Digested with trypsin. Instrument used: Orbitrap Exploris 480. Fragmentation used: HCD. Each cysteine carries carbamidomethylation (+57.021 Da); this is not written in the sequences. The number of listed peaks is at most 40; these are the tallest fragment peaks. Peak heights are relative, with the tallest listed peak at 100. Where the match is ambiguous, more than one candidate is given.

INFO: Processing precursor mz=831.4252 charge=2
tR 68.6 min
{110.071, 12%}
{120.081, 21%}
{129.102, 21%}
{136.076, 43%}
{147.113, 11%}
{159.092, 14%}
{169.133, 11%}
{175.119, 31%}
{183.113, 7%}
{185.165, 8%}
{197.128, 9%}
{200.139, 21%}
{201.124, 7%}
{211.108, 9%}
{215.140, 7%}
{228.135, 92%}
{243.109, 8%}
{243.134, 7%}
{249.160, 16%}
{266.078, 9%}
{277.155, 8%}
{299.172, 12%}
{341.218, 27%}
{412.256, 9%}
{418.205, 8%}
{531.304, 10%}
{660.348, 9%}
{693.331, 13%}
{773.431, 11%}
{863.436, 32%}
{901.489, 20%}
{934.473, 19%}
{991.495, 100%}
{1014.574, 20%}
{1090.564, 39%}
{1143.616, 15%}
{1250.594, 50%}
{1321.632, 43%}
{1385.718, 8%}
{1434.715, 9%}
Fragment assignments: 991.495 (y10), 228.135 (b2), 1250.594 (y12), 1321.632 (y13), 1090.564 (y11), 863.436 (y8), 175.119 (y1), 341.218 (b3), 200.139 (a2), 120.081 (Imm-F), 934.473 (y9), 693.331 (y6), 299.172 (int NIA), 412.256 (b4), 211.108 (b2-NH3), 1434.715 (y14), 418.205 (y4)
Proposed sequence: INIACVGAGLFQAGDR
ID confidence: confident
Mods: only the fixed ones
Formula: C71H116N22O22S
Calculated mass: 1660.8355 Da
Precursor error: +0.2 ppm
Share of listed intensity explained: 65%
Backbone bonds with an ion: 10 of 15
Precursor neutral mass: 1660.836 Da